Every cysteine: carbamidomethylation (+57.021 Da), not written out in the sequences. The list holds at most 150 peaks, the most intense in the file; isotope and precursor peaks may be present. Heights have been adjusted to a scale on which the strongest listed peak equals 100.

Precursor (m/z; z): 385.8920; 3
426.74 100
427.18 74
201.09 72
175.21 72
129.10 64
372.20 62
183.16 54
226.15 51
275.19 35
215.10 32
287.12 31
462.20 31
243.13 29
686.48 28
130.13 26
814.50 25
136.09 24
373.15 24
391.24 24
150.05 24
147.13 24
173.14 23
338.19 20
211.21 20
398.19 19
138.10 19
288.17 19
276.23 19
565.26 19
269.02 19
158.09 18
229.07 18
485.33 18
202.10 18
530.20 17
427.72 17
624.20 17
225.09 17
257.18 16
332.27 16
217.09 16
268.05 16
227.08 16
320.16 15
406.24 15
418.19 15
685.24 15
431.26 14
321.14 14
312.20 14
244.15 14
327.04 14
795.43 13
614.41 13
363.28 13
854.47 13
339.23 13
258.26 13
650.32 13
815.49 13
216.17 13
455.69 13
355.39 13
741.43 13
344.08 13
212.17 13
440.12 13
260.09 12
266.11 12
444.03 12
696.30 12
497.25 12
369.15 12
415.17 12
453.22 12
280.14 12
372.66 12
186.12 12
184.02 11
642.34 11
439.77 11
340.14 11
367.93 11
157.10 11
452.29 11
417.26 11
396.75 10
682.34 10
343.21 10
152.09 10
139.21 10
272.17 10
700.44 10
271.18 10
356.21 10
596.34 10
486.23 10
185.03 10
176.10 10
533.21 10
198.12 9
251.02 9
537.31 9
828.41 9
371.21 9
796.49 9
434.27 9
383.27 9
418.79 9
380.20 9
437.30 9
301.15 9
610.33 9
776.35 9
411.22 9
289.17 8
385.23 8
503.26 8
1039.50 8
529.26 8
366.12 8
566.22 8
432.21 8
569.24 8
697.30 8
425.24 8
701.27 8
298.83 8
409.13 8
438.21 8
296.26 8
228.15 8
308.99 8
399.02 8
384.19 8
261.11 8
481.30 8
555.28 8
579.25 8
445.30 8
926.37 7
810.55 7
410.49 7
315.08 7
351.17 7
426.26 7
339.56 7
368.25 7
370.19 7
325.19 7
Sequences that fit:
- LEVEAELPKK	99%
Precursor mass error: -0.4 ppm | Intensity explained: 15% | Bond coverage: 8 of 9 | From protein: Transcription termination/antitermination protein NusA (nusA, Q10XM1) | Protein positions: 179-188 | Order not shown by the fragments: L1-E2
Peak identities:
* 147.13 = y1
* 275.19 = y2
* 372.20 = y3
* 485.33 = y4
* 614.41 = y5
* 343.21 = y6 2+
* 814.50 = y7
* 243.13 = b2
* 129.10 = y1-H2O
* 257.18 = y2-H2O
* 225.09 = b2-H2O
* 453.22 = b4-H2O
* 215.10 = a2
* 815.49 = y7 M+1

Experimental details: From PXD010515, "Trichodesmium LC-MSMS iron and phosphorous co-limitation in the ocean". The sample originates from Trichodesmium erythraeum IMS101. Experimental condition: strain: IMS101. Digestion protease: trypsin. Spectra were acquired on Orbitrap Fusion. Fragments were measured at unit resolution, so match them within 0.5 m/z.